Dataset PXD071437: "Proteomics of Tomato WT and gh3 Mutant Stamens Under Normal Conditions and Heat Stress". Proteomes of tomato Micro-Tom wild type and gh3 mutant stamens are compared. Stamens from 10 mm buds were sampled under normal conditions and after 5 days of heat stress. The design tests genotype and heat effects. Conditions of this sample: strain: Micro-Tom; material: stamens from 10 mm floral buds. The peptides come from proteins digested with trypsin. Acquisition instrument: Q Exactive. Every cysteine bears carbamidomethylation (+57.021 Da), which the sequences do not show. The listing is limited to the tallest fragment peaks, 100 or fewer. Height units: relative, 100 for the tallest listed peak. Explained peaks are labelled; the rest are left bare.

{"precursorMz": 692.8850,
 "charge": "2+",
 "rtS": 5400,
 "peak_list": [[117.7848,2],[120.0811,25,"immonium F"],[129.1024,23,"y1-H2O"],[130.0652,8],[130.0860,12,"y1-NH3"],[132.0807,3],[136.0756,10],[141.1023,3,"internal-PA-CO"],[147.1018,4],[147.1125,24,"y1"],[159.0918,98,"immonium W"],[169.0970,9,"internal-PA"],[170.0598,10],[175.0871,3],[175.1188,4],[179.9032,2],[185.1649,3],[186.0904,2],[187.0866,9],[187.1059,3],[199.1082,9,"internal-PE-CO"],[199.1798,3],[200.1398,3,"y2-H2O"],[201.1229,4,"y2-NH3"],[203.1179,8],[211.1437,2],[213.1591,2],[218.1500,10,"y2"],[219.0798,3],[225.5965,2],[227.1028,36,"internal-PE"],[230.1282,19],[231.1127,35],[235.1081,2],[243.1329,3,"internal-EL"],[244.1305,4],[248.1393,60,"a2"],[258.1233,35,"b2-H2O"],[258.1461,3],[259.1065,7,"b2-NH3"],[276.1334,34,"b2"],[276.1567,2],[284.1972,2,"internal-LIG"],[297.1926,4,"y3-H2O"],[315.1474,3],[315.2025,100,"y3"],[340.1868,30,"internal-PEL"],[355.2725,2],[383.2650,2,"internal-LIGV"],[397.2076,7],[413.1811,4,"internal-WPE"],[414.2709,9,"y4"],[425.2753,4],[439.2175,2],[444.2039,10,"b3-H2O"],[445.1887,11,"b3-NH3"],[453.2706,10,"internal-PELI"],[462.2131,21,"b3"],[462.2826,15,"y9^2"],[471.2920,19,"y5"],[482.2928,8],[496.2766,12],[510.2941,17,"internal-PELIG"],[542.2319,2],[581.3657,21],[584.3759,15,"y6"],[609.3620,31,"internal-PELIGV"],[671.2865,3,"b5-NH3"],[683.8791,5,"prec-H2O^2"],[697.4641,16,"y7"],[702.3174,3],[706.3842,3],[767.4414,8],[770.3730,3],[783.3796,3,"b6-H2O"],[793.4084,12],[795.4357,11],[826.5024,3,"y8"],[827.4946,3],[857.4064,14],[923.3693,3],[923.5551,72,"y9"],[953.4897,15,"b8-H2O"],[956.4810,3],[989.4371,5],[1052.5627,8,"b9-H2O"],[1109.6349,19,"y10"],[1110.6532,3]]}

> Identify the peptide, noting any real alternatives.
QFWPELIGVPAK
Probability correct: 99%

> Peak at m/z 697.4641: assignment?
The annotation at m/z 697.4641 is y7, which stands for the last 7 residues (LIGVPAK), charge 1+.

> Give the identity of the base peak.
mz=315.2025; ion=y3; description=the last 3 residues (PAK), charge 1+